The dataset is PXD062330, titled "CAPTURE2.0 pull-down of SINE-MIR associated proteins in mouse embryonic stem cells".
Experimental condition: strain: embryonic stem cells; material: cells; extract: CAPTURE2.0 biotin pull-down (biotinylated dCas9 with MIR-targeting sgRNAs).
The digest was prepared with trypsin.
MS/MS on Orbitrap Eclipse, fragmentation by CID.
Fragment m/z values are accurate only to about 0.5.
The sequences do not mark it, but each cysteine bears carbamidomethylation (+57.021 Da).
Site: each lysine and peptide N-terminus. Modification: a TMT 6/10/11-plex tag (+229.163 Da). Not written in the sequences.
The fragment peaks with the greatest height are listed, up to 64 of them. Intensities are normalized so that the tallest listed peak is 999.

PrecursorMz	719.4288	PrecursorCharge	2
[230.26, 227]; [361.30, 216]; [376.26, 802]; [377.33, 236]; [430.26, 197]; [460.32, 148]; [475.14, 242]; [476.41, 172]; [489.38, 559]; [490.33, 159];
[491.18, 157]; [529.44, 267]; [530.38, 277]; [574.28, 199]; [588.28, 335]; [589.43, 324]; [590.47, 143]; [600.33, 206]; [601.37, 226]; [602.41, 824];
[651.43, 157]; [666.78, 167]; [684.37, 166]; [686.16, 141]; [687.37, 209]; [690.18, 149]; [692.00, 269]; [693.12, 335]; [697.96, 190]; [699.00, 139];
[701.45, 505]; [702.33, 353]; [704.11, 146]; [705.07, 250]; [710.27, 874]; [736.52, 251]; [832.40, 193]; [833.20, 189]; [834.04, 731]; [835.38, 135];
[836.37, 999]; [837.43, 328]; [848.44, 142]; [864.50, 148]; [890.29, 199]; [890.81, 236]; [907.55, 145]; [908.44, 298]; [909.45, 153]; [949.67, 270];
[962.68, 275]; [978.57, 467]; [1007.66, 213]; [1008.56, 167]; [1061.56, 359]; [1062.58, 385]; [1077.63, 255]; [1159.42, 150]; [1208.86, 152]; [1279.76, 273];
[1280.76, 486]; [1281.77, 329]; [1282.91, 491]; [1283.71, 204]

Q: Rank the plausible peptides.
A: MVNFDIIK 98%

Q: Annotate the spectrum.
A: [(361.30, "b1"), (376.26, "y1"), (377.33, "y1 M+1"), (460.32, "b2"), (489.38, "y2"), (490.33, "y2 M+1"), (574.28, "b3"), (602.41, "y3"), (710.27, "parent-H2O++"), (836.37, "b5"), (837.43, "b5 M+1"), (864.50, "y5"), (978.57, "y6"), (1062.58, "b7"), (1077.63, "y7")]

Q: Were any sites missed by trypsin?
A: Zero missed sites.

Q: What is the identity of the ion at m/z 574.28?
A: At m/z 574.28 the ion is b3, which denotes the first 3 residues (MVN), charge 1+.

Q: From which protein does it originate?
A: Origin recognition complex subunit 5 (Orc5, Q9WUV0), residues 422 to 429.

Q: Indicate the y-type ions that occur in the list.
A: y1, y2, y3, y5, y6 and y7.